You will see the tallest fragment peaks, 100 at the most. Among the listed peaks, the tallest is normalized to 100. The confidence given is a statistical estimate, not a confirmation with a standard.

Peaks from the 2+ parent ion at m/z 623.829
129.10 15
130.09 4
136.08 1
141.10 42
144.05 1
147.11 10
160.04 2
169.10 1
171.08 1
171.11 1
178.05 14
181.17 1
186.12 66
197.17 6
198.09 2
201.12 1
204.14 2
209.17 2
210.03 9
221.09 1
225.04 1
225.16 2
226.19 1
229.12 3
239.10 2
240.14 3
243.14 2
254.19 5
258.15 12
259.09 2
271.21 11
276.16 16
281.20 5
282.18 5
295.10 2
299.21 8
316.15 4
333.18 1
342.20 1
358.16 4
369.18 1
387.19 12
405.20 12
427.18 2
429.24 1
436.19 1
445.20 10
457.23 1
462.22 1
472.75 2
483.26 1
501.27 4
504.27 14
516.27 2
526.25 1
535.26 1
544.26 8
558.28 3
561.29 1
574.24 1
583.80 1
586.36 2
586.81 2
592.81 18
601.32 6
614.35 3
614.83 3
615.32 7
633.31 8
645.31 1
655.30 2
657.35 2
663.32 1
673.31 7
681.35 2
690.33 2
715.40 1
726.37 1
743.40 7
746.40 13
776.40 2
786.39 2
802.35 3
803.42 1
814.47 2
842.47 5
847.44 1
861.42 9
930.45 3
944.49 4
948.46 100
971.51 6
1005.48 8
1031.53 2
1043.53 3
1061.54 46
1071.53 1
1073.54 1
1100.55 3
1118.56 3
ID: (+57.02)-KISDIEVEEK
ID confidence: 0.80
Lower-ranked matches: K(+57.02)ISDIEVEEK (0.10)
Protein: Exonuclease SbcC (KsCSTR_07100, Q1PZM2) | Residues: 181-190 | Taxon: Kuenenia stuttgartiensis | Neutral mass: 1245.643 Da
Matched peaks for the leading candidate: y1-H2O (129.10), y1-NH3 (130.09), y1 (147.11), b1 (186.12), internal IS (201.12), internal DI (229.12), internal IE (243.14), y2-H2O (258.15), internal EE (259.09), a2 (271.21), y2 (276.16), b2-H2O (281.20), b2-NH3 (282.18), b2 (299.21), internal ISD (316.15), internal IEV (342.20), internal DIE (358.16), y3-H2O (387.19), y3 (405.20), internal ISDI (429.24), internal SDIE (445.20), internal DIEV (457.23), b4-H2O (483.26), b4 (501.27), y4 (504.27), a5 (586.36), b5 (614.35), precursor-H2O^2 (614.83), precursor-NH3^2 (615.32), y5 (633.31), a6 (715.40), b6-NH3 (726.37), b6 (743.40), y6 (746.40), a7 (814.47), b7 (842.47), y7 (861.42), y8-H2O (930.45), y8 (948.46), b8 (971.51), y9-H2O (1043.53), y9 (1061.54), b9 (1100.55)

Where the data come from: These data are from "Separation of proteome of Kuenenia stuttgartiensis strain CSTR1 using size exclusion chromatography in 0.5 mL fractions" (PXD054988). The sample was taken from Candidatus Kuenenia stuttgartensis. Recorded for this sample: run type: fraction series; strain: CSTR1; material: cell extract; extract: size exclusion fraction F3 (0.5 mL); fraction: F3. Digestion was done with trypsin. Fragmentation by HCD; spectra measured on Orbitrap Fusion.